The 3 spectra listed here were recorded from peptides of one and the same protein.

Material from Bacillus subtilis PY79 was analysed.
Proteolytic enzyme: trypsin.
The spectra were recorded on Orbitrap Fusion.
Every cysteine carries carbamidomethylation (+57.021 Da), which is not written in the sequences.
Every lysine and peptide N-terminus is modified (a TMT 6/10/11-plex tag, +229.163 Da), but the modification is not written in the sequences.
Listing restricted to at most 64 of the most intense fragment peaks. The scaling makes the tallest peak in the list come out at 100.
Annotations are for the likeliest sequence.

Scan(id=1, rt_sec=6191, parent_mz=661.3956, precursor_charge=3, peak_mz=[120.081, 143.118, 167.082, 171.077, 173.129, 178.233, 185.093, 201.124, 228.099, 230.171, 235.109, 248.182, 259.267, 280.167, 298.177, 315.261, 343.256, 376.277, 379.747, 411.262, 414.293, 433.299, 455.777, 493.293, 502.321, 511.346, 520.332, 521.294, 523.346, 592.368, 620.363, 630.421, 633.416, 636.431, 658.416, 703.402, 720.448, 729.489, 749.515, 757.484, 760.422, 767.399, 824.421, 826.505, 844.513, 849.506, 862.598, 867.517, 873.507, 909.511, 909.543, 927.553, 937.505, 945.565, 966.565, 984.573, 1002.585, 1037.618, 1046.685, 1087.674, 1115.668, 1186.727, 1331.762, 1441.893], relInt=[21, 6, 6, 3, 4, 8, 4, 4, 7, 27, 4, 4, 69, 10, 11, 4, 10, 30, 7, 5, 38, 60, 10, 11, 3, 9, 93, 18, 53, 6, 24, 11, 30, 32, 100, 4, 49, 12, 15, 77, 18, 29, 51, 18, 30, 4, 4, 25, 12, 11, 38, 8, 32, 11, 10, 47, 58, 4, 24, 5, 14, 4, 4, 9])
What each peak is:
y1 +K 376.277
y2 +G 433.299
y3 +S 520.332
y4 +L 633.416
y5 +S 720.448
y6 +F 867.517
y8 +GL 1037.618
b1 +I 343.256
b2 +A 414.293
b3 +P 511.346
b4 +F 658.416
b5 +V 757.484
b6 +S 844.513
b7 +T 945.565
b8 +G 1002.585
b9 +L 1115.668
y3-H2O 502.321
y6-H2O 849.506
b6-H2O 826.505
b7-H2O 927.553
b8-H2O 984.573
b11-H2O 1331.762
a1 315.261
a4 630.421
a5 729.489
a9 1087.674
SL-CO internal 173.129
SL internal 201.124
FS internal 235.109
F immonium 120.081
cleaved tag 230.171
Possible peptides:
- IAPFVSTGLFSLSGK | 0.99

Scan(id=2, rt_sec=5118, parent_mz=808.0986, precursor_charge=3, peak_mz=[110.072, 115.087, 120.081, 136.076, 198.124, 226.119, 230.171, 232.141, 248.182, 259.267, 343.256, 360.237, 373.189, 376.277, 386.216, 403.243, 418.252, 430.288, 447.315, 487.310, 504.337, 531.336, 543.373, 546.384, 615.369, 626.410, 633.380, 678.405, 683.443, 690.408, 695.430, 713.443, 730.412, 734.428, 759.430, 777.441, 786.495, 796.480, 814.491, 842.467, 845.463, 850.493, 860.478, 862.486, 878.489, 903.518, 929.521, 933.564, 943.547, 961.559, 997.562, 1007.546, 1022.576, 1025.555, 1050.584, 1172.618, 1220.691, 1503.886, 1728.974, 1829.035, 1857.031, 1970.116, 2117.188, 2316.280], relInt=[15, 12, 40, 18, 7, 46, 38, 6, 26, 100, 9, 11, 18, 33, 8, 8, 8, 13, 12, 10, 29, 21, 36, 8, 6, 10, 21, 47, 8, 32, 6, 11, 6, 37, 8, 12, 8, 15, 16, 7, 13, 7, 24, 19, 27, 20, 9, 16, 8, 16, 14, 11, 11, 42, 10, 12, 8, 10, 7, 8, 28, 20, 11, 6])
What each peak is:
y1 +K 376.277
y2 +Q 504.337
y3 +E 633.380
y4 +T 734.428
y5 +Q 862.486
y7 +FY 1172.618
b1 +L 343.256
b2 +S 430.288
b3 +L 543.373
b4 +M(+15.99) 690.408
b5 +S 777.441
b6 +T 878.489
b7 +F 1025.555
y2-NH3 487.310
y3-H2O 615.369
y5-NH3 845.463
b4-CH4SO 626.410
b5-CH4SO 713.443
b5-H2O 759.430
b6-CH4SO 814.491
b6-H2O 860.478
b7-CH4SO 961.559
b7-H2O 1007.546
a6 850.493
a7 997.562
FPQ internal 373.189
F immonium 120.081
Y immonium 136.076
cleaved tag 230.171
Possible peptides:
- LSLM(+15.99)STFPQFYQTEQK | 0.99

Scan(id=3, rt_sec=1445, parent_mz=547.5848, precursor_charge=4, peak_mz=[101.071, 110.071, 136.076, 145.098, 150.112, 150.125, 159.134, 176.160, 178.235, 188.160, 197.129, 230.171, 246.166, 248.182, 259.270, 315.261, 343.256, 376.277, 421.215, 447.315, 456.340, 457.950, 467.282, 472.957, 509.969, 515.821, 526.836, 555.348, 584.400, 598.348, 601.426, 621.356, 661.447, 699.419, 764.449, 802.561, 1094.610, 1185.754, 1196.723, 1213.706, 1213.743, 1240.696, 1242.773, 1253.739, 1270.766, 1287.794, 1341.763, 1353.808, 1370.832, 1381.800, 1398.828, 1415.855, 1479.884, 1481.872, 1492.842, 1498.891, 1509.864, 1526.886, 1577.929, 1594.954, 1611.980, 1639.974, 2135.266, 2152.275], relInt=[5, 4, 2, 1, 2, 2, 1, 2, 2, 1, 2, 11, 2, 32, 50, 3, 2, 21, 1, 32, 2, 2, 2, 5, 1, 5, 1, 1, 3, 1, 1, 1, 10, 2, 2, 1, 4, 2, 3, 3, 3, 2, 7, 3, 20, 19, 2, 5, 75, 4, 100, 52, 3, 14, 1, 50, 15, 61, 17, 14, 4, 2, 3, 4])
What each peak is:
y1 +K 376.277
y2 +A 447.315
y4 +LT 661.447
b7 1213.743
b8 +G 1270.766
b9 +Q 1398.828
b10 +Q 1526.886
b11 +L 1639.974
b5-NH3 2+ 526.836
b6-NH3 2+ 555.348
b7-NH3 1196.723
b8-NH3 1253.739
b9-NH3 1381.800
b10-NH3 1509.864
a7 1185.754
a8 1242.773
a9 1370.832
a10 1498.891
a11 1611.980
Q immonium 101.071
cleaved tag 230.171
Possible peptides:
- KTRPQGSGQQLTAK | 0.99

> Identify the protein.
Coproporphyrinogen III oxidase (cgoX, P32397).

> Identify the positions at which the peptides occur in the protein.
IAPFVSTGLFSLSGK (118-132), LSLMSTFPQFYQTEQK (184-199), KTRPQGSGQQLTAK (209-222).

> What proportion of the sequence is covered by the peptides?
Coverage 10% (45/470 residues).